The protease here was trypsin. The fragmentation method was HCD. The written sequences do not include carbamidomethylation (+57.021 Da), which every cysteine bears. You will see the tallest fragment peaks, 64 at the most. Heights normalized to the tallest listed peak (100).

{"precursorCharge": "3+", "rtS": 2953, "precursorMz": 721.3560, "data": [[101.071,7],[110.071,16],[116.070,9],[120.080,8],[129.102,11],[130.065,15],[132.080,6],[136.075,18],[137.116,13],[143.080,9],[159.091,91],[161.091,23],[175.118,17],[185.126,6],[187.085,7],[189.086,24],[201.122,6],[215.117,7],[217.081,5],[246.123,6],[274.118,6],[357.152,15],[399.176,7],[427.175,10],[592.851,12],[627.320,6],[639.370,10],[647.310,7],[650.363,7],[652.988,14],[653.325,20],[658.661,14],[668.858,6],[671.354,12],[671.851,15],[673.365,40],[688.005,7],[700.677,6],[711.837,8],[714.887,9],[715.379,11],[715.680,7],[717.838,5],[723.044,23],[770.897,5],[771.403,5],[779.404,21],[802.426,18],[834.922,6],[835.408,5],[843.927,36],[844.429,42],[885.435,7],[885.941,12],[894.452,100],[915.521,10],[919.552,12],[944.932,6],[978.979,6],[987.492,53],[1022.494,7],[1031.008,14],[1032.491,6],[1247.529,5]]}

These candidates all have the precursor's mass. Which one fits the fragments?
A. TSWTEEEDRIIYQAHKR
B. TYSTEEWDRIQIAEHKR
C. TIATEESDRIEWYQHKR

TSWTEEEDRIIYQAHKR, option A.

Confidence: 0.99
Ion assignments: 101.07 is imm(Q) | 110.07 is imm(H) | 136.08 is imm(Y) | 159.09 is imm(W) | 161.09 is a2+ | 175.12 is y1+ | 189.09 is b2+ | 246.12 is int. SW-CO | 274.12 is int. SW | 357.15 is b3-H2O+ | 592.85 is y9++ | 639.37 is y5+ | 650.36 is y10++ | 658.66 is y15+++ | 714.89 is y11++ | 715.68 is precursor-NH3+++ | 770.90 is y12-NH3++ | 771.40 is y12-NH3++ isotope | 779.40 is y12++ | 802.43 is y6+ | 834.92 is y13-H2O++ | 835.41 is y13-NH3++ | 843.93 is y13++ | 844.43 is y13++ isotope | 885.94 is y14-NH3++ | 894.45 is y14++ | 915.52 is y7+ | 978.98 is y15-NH3++ | 987.49 is y15++ | 1022.49 is y16-NH3++ | 1031.01 is y16++